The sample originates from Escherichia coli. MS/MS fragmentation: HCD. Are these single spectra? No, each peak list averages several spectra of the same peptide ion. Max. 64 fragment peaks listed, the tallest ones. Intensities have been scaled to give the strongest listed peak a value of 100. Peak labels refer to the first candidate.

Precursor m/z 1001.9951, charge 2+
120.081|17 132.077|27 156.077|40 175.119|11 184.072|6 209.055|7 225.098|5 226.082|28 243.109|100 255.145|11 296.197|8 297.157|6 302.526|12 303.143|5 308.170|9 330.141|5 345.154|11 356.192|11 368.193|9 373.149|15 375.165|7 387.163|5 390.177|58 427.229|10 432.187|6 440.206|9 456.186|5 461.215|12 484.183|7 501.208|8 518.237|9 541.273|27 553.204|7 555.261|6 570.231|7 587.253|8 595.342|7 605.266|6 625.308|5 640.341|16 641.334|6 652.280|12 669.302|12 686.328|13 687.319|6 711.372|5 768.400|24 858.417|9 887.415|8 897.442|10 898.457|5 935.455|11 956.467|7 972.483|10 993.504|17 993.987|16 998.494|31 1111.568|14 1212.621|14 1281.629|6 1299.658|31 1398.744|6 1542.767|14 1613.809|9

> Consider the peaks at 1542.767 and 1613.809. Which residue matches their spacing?
gap=71.042; residue=alanine (A); residue mass=71.037

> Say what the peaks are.
156.077: y1
255.145: y2
356.192: y3
427.229: y4
541.273: y5
640.341: y6
711.372: y7
768.400: y8
897.442: y9
998.494: y10
1111.568: y11
1212.621: y12
1299.658: y13
1542.767: y16
1613.809: y17
243.109: b2
390.177: b3
461.215: b4
518.237: b5
605.266: b6
1281.629: y13-H2O
225.098: b2-H2O
226.082: b2-NH3
373.149: b3-NH3
501.208: b5-NH3
587.253: b6-H2O
686.328: b7-H2O
120.081: immonium F
641.334: y6 M+1
687.319: b7-H2O M+1
898.457: y9 M+1

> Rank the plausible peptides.
NQFAGSVSTITEGAVNATVH (0.99)

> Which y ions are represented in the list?
y1, y2, y3, y4, y5, y6, y7, y8, y9, y10, y11, y12, y13, y16 and y17.

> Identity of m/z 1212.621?
m/z 1212.621 is y12: the last 12 residues (TITEGAVNATVH), charge 1+.

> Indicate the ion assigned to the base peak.
That peak, m/z 243.109, is b2: the first 2 residues (NQ), charge 1+.